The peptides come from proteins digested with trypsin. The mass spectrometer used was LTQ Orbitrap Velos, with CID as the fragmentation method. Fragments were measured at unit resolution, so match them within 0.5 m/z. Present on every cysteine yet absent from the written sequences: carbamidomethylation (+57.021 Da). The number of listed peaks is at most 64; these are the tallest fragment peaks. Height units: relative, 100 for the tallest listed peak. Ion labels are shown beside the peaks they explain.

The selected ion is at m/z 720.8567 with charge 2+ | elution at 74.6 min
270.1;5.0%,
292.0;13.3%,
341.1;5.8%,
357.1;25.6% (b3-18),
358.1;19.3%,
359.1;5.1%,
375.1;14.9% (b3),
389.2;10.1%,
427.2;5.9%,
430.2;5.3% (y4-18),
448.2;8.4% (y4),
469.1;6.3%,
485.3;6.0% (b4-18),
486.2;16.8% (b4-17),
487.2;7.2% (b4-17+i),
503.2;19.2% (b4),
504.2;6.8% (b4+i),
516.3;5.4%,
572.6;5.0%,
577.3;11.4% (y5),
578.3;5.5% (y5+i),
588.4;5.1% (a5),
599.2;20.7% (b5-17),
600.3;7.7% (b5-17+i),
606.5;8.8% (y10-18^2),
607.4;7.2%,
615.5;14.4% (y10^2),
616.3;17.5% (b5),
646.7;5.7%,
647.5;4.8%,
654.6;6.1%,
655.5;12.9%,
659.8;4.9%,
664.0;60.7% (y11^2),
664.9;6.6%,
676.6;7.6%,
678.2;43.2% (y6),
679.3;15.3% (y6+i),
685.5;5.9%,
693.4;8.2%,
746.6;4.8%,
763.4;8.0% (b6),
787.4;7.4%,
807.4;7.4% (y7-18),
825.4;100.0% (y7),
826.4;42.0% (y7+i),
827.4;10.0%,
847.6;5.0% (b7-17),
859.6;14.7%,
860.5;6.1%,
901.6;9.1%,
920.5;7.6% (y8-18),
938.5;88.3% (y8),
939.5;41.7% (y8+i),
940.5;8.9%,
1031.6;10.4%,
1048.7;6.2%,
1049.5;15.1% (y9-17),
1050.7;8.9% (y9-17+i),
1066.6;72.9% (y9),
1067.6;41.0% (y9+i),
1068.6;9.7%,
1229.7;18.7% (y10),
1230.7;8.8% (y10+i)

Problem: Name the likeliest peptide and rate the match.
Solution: NPYQIFTEEATK
Estimated probability: 0.99

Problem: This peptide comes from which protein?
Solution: Protein translocase subunit SecA (secA, Q601A7, Mesomycoplasma hyopneumoniae), residues 746 to 757.

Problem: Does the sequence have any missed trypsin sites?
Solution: Missed cleavages: none.

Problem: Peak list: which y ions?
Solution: y4, y5, y6, y7, y8, y9, y10 and y11.